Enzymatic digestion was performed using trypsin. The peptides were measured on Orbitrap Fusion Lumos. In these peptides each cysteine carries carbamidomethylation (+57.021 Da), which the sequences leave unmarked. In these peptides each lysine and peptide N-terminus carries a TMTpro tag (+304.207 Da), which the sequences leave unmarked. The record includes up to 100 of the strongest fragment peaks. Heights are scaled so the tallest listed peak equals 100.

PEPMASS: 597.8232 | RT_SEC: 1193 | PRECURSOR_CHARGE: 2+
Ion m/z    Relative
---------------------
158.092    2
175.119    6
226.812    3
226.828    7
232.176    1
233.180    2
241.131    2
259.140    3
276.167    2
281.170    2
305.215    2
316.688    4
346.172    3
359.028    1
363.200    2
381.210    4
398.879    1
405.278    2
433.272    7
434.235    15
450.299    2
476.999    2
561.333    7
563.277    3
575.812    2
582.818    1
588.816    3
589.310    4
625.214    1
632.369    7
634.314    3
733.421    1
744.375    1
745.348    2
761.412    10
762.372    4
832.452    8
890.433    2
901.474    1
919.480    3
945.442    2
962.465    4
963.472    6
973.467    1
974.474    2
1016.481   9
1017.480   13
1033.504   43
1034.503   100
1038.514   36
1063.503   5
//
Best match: QQAEASTR
Certainty: secure, 99%
Cleavages seen: 7 of 7
Observed mass: 1193.632 Da
Ions assigned: 175.12 (y1 +R); 276.17 (y2 +T); 363.20 (y3 +S); 434.24 (y4 +A); 563.28 (y5 +E); 634.31 (y6 +A); 762.37 (y7 +Q); 433.27 (b1 +Q); 561.33 (b2 +Q); 632.37 (b3 +A); 761.41 (b4 +E); 832.45 (b5 +A); 919.48 (b6 +S); 158.09 (y1-17); 259.14 (y2-17); 346.17 (y3-17); 745.35 (y7-17); 901.47 (b6-18); 405.28 (a1); 733.42 (a4); 588.82 (precursor-18^2); 589.31 (precursor-17^2); 305.22 (cleaved tag)